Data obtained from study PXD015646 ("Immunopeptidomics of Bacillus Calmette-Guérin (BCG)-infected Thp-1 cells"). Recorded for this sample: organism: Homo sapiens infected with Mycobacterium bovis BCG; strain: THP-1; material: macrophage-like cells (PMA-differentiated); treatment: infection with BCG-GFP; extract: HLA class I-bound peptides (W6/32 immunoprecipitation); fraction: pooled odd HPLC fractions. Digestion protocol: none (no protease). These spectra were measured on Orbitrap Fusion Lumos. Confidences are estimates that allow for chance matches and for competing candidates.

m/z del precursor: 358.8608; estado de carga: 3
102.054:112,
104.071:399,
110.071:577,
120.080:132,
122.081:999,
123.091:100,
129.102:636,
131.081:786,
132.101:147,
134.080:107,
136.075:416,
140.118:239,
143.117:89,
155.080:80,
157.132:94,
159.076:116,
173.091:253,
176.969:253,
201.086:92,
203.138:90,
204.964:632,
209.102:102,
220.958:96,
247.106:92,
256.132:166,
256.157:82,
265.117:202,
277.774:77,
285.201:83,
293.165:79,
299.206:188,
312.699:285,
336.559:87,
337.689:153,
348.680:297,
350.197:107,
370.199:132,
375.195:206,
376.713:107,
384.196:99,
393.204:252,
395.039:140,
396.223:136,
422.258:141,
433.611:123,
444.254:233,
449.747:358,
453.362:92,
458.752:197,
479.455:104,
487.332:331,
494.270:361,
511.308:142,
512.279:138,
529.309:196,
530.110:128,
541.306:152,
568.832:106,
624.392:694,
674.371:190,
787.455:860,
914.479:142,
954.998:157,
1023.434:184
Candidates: {"SAEYHRKAL": "99%"}
PTMs: none; Chemical formula: C47H75N15O14; Theoretical neutral mass: 1073.5618 Da; Cleavages seen: 7 of 8; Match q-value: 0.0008; Protein: Mortality factor 4-like protein 2 (MORF4L2, Q15014); Position in protein: 280-288; Residues the ladder does not order: R6-K7
Annotation: y1 +L (132.101), y2 +A (203.138), y4 +RK (487.332), y5 +H (624.392), y5++ (312.699), y6 +Y (787.455), y7++ +E (458.752), y8++ +A (494.270), b2 +SA (159.076), y7-H2O++ (449.747), a2 (131.081), int(HRK) (422.258), Imm-E (102.054), Imm-H (110.071), Imm-Y (136.075)